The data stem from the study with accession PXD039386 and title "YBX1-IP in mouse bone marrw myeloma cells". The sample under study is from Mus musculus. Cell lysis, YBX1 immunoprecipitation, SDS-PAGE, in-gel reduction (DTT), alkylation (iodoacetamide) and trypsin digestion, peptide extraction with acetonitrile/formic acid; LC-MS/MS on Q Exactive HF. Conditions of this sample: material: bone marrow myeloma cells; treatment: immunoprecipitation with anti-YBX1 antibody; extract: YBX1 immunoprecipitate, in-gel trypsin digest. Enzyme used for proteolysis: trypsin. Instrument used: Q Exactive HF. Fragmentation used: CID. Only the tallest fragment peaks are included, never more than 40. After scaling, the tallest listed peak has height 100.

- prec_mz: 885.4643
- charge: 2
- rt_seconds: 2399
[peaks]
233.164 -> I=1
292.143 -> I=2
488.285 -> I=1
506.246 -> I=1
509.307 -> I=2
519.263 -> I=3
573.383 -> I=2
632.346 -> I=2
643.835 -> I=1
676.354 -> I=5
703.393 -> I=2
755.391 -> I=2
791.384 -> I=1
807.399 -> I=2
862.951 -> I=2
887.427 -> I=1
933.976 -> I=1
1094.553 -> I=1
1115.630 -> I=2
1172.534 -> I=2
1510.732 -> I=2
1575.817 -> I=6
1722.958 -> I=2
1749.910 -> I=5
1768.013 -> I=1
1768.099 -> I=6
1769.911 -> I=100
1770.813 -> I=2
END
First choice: H[+57.0215]PNILAYIDGLETEK (confidence 55%) or [+57.0215]-HPNILAYIDGLETEK (confidence 35%)
The site of the modification is ambiguous.
Protein match: N-terminal kinase-like protein (Scyl1, Q9EQC5) | Residues: 73-87 | Observed mass: 1768.914 Da
Fragment assignments (top candidate):
1769.911: precursor
1575.817: y14
676.354: y6
519.263: b4
703.393: b6
632.346: b5
292.143: b2
506.246: y4
1094.553: b9
791.384: y7
887.427: y8-17